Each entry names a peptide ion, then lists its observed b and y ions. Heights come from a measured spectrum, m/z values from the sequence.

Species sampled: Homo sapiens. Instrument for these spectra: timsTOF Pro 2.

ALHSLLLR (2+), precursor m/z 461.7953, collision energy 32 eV
288.2030 24 y2
322.1874 5 b3
401.2871 38 y3
409.2194 11 b4
514.3712 10 y4
522.3035 10 b5
601.4032 100 y5
635.3875 5 b6
738.4621 37 y6
851.5461 4 y7

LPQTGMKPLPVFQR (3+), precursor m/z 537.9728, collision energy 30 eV
323.6872 23 y5++
339.2027 21 b3
378.7073 6 b7++
427.2336 15 b8++
428.7556 13 y7++
440.2504 9 b4
450.2459 10 y3
483.7757 17 b9++
492.8031 15 y8++
497.2718 11 b5
532.3021 12 b10++
549.3143 37 y4
558.3234 10 y9++
586.8340 17 y10++
628.3123 19 b6
637.3579 47 y11++
646.3671 100 y5
655.3705 18 b12++
701.3872 54 y12++
749.9136 22 y13++
756.4073 22 b7
759.4512 38 y6
853.4600 31 b8
856.5040 75 y7
966.5441 11 b9
984.5989 13 y8
1172.6609 11 y10
1273.7085 9 y11

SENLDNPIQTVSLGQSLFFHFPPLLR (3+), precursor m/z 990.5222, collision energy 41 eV
217.0819 42 b2
331.1248 100 b3
440.2636 44 y7++
444.2089 30 b4
498.3398 41 y4
559.2358 30 b5
587.3320 59 y9++
595.3926 51 y5
673.2787 48 b6
687.3901 39 y11++
742.4610 10 y6
751.4194 36 y12++
770.3315 25 b7
779.9301 43 y13++
836.4721 19 y14++
879.5200 10 y7
879.9882 66 y15++
883.4156 30 b8
929.5223 35 y16++
980.0462 31 y17++
1011.4742 44 b9
1026.5884 22 y8
1044.0754 65 y18++
1100.6176 45 y19++
1112.5219 41 b10
1149.1439 32 y20++
1173.6567 22 y9
1188.0869 30 b21++
1206.1654 23 y21++
1211.5902 26 b11
1263.6788 38 y22++
1320.2208 40 y23++
1377.2423 37 y24++
1558.8529 14 y13

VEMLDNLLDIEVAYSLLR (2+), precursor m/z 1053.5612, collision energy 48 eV
473.2428 92 b4
488.3191 78 y4
588.2698 60 b5
651.3824 9 y5
702.3127 100 b6
722.4196 51 y6
815.3968 79 b7
928.4808 44 b8
950.5306 50 y8
1043.5078 52 b9
1178.6416 57 y10
1285.6344 34 b11
1291.7256 58 y11

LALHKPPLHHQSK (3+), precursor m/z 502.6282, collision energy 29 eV
298.2125 52 b3
362.2034 42 y3
379.2396 39 b7++
423.7327 45 y7++
435.2714 39 b4
435.7816 27 b8++
472.2591 100 y8++
499.2623 50 y4
536.3065 48 y9++
563.3664 11 b5
572.8405 55 b10++
604.8360 45 y10++
636.3212 33 y5
660.4191 45 b6
661.3780 27 y11++
680.3859 40 b12++
696.8966 33 y12++
749.4053 26 y6
846.4581 37 y7
870.5560 18 b8
943.5108 38 y8
1007.6149 23 b9
1071.6058 31 y9

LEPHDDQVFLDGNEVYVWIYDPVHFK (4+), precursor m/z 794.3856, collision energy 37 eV
354.1534 37 b6++
418.1827 20 b7++
431.2401 39 y3
467.7169 35 b8++
541.2511 31 b9++
592.2725 30 b5
602.8111 33 y9++
627.3613 66 y5
652.3453 35 y10++
707.2995 18 b6
733.8770 49 y11++
742.3882 30 y6
805.3601 33 b14++
835.3581 57 b7
854.8943 23 b15++
905.4516 75 y7
933.4647 29 y15++
934.4265 100 b8
936.4260 24 b16++
990.9781 29 y16++
1018.5356 21 y8
1047.5201 24 y17++
1078.9999 21 b18++
1081.4949 27 b9
1121.0544 28 y18++
1135.5419 24 b19++
1204.6150 38 y9
1303.6833 30 y10
1309.6060 5 b11
1466.7467 24 y11
1565.8151 4 y12

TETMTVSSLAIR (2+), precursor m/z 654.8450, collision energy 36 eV
231.0975 37 b2
332.1452 100 b3
359.2401 38 y3
463.1857 35 b4
472.3242 32 y4
559.3562 37 y5
564.2334 31 b5
646.3882 68 y6
663.3018 28 b6
745.4567 64 y7
846.5043 79 y8
977.5448 38 y9
1078.5925 49 y10
1207.6351 22 y11

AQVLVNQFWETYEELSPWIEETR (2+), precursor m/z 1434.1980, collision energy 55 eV
405.2092 74 y3
412.2554 30 b4
511.3239 48 b5
534.2518 65 y4
625.3668 28 b6
647.3359 42 y5
753.4254 46 b7
833.4152 38 y6
900.4938 39 b8
930.4680 100 y7
1017.5000 39 y8
1086.5731 14 b9
1215.6157 50 b10
1259.6266 16 y10
1316.6633 19 b11
1388.6692 16 y11
1608.7693 25 b13

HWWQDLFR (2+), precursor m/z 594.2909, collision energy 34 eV
324.1455 30 b2
435.2714 65 y3
510.2248 53 b3
550.2984 16 y4
638.2834 32 b4
678.3569 82 y5
753.3104 62 b5
864.4363 100 y6
866.3944 35 b6
1050.5156 99 y7

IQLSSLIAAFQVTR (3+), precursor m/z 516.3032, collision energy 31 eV
242.1499 100 b2
276.1666 53 y2
355.2340 37 b3
375.2350 38 y3
503.2936 70 y4
529.2980 40 b5
642.3821 39 b6
650.3621 79 y5
721.3992 58 y6
755.4662 25 b7
792.4363 54 y7
905.5203 21 y8
1105.6365 35 y10
1172.6674 4 b11
1192.6685 4 y11

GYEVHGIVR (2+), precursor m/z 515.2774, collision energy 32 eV
221.0921 1 b2
274.1874 5 y2
350.1347 41 b3
387.2714 6 y3
444.2929 42 y4
449.2031 7 b4
581.3518 100 y5
586.2620 5 b5
643.2834 4 b6
680.4202 51 y6
756.3675 3 b7
809.4628 59 y7
855.4359 5 b8